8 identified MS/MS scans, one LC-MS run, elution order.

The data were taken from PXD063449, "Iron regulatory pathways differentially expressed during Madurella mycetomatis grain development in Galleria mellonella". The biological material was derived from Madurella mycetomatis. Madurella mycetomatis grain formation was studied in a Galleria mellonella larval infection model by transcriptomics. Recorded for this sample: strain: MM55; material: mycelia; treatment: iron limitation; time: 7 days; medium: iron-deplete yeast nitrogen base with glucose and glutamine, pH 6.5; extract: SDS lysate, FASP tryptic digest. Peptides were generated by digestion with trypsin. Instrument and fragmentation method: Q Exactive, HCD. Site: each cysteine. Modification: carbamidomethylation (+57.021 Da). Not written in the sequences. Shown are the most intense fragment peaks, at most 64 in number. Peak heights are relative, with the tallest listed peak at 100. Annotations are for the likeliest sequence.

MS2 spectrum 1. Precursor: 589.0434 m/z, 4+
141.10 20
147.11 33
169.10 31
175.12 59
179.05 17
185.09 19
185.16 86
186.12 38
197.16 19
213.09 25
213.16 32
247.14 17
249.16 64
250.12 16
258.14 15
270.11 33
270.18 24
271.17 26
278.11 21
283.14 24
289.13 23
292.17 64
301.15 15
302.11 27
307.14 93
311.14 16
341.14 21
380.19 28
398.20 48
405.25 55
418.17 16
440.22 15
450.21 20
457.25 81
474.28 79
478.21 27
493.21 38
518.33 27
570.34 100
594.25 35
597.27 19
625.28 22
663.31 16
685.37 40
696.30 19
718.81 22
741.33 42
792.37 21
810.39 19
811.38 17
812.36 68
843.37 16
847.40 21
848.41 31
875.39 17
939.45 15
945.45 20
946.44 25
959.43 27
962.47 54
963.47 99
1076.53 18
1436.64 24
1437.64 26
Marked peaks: 147.11 y1+ +K | 307.14 y2+ +C | 493.21 y4+ +GE | 594.25 y5+ +T | 741.33 y6+ +F | 812.36 y7+ +A | 959.43 y8+ +F | 1436.64 y12+ | 718.81 y12++ | 811.38 y14++ +GK | 405.25 b3+ +IYK | 518.33 b4+ +I | 289.13 y2-H2O+ | 418.17 y3-H2O+ | 249.16 a2+ | 270.11 int. PDG | 301.15 int. DGK | 341.14 int. PEN | 398.20 int. PDGK | 478.21 int. PENH | 1437.64 y12+ 13C
Candidates, best first:
#1 IYKIPDGKPENHFAFTGECK selected as M+2: 99%

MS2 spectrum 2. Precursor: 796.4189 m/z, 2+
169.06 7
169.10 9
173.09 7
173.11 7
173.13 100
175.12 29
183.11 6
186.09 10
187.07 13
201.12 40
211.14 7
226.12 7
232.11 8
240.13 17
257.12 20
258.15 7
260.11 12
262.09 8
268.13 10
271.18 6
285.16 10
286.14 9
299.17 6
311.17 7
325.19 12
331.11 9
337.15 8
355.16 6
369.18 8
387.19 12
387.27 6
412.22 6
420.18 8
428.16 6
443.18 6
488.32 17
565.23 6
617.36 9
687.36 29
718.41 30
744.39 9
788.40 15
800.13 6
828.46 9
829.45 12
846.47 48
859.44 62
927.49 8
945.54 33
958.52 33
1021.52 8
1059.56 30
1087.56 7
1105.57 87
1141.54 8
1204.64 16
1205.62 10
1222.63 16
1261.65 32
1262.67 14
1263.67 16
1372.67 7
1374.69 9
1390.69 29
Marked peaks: 175.12 y1+ +R | 687.36 y7+ | 859.44 y9+ +AT | 958.52 y10+ +V | 1059.56 y11+ +T | 1222.63 y12+ +Y | 299.17 b4+ | 1390.69 y15-NH3+ | 271.18 a4+ | 186.09 int. AGG | 240.13 int. PAA | 257.12 int. AGGA | 285.16 int. AAAA | 311.17 int. PAAA
Candidates, best first:
#1 IAGGAYTVATPAAAAMR: 99%

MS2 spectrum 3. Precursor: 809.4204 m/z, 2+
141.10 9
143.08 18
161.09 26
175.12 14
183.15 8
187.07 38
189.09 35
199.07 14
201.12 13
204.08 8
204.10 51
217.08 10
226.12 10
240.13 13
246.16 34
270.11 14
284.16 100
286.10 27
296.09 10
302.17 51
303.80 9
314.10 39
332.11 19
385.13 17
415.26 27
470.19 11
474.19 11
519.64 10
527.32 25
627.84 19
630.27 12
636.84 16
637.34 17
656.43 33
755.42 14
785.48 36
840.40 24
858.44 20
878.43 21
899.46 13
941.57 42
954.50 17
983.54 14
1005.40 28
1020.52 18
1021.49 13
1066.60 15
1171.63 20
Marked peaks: 204.10 y2+ +AN | 189.09 b2+ +TS | 302.17 b3+ +L | 415.26 b4+ +I | 656.43 b6+ +KI | 785.48 b7+ +E | 941.57 b9+ +GV | 636.84 b12++ +DDT | 187.07 y2-NH3+ | 284.16 b3-H2O+ | 627.84 b12-H2O++ | 161.09 a2+ | 143.08 int. AA | 199.07 int. DT-H2O | 201.12 int. SL | 217.08 int. DT | 314.10 int. DDT-H2O | 332.11 int. DDT | 637.34 b12++ 13C
Candidates, best first:
#1 TSLIKIEGVDDTAAAN: 99%

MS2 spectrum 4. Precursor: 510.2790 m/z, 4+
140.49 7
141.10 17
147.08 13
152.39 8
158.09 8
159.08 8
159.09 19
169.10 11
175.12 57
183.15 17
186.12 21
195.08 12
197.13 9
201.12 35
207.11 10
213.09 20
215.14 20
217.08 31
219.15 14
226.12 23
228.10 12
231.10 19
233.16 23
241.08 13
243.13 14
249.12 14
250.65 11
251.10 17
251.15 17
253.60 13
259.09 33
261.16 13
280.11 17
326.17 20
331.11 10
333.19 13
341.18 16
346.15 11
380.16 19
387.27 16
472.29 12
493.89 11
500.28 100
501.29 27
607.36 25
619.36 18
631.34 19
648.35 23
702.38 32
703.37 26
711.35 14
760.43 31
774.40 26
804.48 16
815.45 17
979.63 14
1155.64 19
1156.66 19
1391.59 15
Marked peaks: 175.12 y1+ +R | 387.27 y3+ +IV | 631.34 y5+ +ED | 702.38 y6+ +A | 815.45 y7+ +I | 472.29 y8++ +K | 1155.64 y10+ +PD | 703.37 b14++ | 158.09 y1-NH3+
Candidates, best first:
#1 FGGTSVGKFPDKIAEDIVR selected as M+2: 90%

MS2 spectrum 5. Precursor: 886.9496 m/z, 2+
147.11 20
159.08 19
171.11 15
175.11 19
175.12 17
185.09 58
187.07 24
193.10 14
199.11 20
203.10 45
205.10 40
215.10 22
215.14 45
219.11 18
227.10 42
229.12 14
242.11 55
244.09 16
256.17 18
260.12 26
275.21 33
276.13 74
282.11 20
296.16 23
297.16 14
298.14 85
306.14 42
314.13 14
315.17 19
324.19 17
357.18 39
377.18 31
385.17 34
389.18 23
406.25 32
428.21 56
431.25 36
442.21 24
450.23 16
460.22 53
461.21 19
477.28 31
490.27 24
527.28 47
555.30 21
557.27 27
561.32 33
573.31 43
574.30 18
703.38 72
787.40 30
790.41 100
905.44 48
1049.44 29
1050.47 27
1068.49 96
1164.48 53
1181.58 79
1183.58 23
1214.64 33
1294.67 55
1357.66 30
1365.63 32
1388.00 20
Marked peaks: 147.11 y1+ +K | 275.21 y2+ +K | 406.25 y3+ +M | 477.28 y4+ +A | 703.38 y6+ +PE | 790.41 y7+ +S | 905.44 y8+ +D | 1068.49 y9+ +Y | 1181.58 y10+ +I | 1294.67 y11+ +L | 203.10 b2+ +TT | 260.12 b3+ +G | 1050.47 y9-H2O+ | 185.09 b2-H2O+ | 242.11 b3-H2O+ | 389.18 b4-H2O+ | 460.22 b5-H2O+ | 573.31 b6-H2O+ | 175.11 a2+ | 159.08 int. TG | 199.11 int. PE-CO | 205.10 int. GF | 219.11 int. FA | 227.10 int. PE | 276.13 int. GFA | 298.14 int. PEA | 306.14 int. TGF | 314.13 int. SPE | 377.18 int. TGFA | 385.17 int. SPEA | 557.27 int. PEAMK
Candidates, best first:
#1 TTGFALIYDSPEAMKK selected as M+1: 99%

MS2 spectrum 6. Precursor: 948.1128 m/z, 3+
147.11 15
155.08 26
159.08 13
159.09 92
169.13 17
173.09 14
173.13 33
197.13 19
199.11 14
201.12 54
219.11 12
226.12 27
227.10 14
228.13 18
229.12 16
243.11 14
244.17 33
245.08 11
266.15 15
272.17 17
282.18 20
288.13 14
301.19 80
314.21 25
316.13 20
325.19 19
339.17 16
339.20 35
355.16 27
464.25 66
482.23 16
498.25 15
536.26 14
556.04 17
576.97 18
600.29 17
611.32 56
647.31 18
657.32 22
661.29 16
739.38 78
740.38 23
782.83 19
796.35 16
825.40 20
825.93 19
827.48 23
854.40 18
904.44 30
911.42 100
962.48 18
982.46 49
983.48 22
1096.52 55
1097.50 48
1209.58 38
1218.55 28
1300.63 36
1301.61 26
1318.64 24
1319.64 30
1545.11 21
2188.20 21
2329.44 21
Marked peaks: 147.11 y1+ +K | 244.17 y2+ +P | 301.19 y3+ +G | 464.25 y4+ +Y | 611.32 y5+ +F | 739.38 y7+ +GA | 854.40 y8+ +D | 911.42 y9+ +G | 982.46 y10+ +A | 1096.52 y11+ +N | 1209.58 y12+ +L | 904.44 b8+ | 1318.64 b14+ | 536.26 b11-H2O++ | 600.29 b13-H2O++ | 1300.63 b14-H2O+ | 1301.61 b14-NH3+ | 155.08 int. GP | 173.09 int. AT | 201.12 int. LD-CO | 219.11 int. FA | 228.13 int. LN | 229.12 int. LD | 243.11 int. NAG | 245.08 int. DE | 288.13 int. TW | 316.13 int. WE | 159.09 Imm-W | 1319.64 b14+ 13C
Candidates, best first:
#1 KEALDEFAAGGGATWELNAGDGAFYGPK: 90%

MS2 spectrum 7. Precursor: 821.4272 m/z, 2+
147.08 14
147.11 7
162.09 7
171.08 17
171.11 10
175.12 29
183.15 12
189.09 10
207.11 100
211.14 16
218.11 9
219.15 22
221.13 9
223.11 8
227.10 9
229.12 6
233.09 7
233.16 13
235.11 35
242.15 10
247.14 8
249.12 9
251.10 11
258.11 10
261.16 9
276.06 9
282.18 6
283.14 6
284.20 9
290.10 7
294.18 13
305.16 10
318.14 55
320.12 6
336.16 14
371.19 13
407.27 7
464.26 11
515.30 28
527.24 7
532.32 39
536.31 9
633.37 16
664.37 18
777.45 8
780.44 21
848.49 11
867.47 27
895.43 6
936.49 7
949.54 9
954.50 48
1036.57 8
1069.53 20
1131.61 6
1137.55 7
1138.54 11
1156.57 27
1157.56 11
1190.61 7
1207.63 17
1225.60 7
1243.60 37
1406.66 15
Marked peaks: 147.11 y1+ +K | 294.18 y2+ +F | 536.31 y4+ +EL | 664.37 y5+ +Q | 777.45 y6+ +I | 848.49 y7+ +A | 949.54 y8+ +T | 1036.57 y9+ +S | 1207.63 y11+ +GN | 189.09 b2+ +ST | 336.16 b3+ +F | 1190.61 y11-NH3+ | 171.08 b2-H2O+ | 318.14 b3-H2O+ | 371.19 int. IQE
Candidates, best first:
#1 STFVGNSTAIQELFK: 99%

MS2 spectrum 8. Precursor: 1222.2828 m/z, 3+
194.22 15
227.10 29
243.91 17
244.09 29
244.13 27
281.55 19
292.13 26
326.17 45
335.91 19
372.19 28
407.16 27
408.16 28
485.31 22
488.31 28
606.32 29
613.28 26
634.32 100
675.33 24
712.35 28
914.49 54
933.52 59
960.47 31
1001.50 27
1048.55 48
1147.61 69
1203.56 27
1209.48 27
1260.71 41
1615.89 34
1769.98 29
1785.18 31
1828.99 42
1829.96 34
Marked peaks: 488.31 y4+ | 933.52 y8+ | 1048.55 y9+ +D | 1147.61 y10+ +V | 1260.71 y11+ +L | 1615.89 y15+ | 914.49 y17++ +PD | 244.13 b2+ +KD | 372.19 b3+ +Q | 634.32 b5+ +YV | 227.10 b2-NH3+ | 606.32 a5+ | 244.09 int. DQ | 292.13 int. QY | 326.17 int. VPE | 407.16 int. DQY
Candidates, best first:
#1 KDQYVPEVSALDFTQDPDGGQLLVDSETKDLLK selected as M+1: 90%